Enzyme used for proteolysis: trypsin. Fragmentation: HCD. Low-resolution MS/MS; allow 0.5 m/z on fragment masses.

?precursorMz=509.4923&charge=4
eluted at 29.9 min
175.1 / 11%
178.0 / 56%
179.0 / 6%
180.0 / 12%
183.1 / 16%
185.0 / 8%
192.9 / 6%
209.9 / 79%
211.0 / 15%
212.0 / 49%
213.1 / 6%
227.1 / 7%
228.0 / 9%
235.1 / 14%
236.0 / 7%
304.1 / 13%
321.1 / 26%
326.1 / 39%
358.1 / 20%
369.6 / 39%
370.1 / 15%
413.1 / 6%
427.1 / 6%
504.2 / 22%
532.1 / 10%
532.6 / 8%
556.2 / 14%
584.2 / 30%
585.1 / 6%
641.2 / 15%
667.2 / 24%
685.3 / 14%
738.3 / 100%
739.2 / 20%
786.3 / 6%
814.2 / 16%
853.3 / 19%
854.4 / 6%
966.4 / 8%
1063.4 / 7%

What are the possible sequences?
SRGGPETEASPLDPHAEER
Confidence: firm

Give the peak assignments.
| m/z | ion |
|---|---|
| 738.3 | y6 |
| 369.6 | y6++ |
| 584.2 | b6 |
| 321.1 | y5++ |
| 504.2 | y4 |
| 358.1 | b4 |
| 739.2 | y6 13C |
| 853.3 | y7 |
| 814.2 | b8 |
| 641.2 | y5 |
| 556.2 | a6 |
| 685.3 | b7 |
| 304.1 | y2 |
| 180.0 | b4++ |
| 175.1 | y1 |
| 532.1 | y9++ |
| 228.0 | b5++ |
| 966.4 | y8 |
| 1063.4 | y9 |
| 227.1 | b2-NH3 |
| 585.1 | b6 13C |
| 786.3 | a8 |
| 854.4 | y7 13C |